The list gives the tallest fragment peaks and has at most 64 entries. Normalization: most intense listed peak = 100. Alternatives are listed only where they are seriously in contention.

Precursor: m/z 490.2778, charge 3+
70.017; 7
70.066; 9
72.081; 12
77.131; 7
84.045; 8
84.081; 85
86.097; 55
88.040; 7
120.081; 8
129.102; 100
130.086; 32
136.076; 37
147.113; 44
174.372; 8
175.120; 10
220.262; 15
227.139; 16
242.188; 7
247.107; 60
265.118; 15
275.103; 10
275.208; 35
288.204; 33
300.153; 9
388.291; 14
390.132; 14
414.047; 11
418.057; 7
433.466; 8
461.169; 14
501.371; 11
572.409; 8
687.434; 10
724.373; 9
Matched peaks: -
Putative IDs: unidentified
Neutral mass: 1467.812 Da

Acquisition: The sample under study is from Borreliella burgdorferi. Experimental condition: strain: B31-5A4; method: Q Exactive.